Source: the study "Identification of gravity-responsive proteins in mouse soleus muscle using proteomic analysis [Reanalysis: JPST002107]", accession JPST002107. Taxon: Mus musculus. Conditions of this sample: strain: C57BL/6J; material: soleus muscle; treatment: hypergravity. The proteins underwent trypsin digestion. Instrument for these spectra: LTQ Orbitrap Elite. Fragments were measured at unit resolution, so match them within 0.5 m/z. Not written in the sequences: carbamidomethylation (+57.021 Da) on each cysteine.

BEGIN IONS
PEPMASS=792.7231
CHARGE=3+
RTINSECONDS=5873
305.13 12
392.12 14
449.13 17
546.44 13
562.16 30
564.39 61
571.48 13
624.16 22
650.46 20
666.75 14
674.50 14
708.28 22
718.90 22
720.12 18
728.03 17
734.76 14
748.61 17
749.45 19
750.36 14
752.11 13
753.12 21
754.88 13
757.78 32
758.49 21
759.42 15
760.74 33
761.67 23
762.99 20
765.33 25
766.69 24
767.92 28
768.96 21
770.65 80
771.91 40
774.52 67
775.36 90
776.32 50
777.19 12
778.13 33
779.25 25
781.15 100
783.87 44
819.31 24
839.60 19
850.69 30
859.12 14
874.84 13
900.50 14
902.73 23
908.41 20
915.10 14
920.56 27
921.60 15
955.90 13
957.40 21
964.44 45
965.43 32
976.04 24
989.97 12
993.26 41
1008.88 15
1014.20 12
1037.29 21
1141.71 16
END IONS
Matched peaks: y3 305.13 | y4 392.12 | y5 449.13 | y6 562.16 | y8 819.31 | y9 920.56 | b9 1141.71 | b9++ 571.48 | b15++ 908.41 | b16++ 964.44 | b17++ 993.26 | y9 M+1 921.60
Best hit: (+43.01)-ENKNLQEEISDLTEQLGSTGK - 30%; ENK(+43.01)NLQEEISDLTEQLGSTGK - 5%
The site of the modification is ambiguous.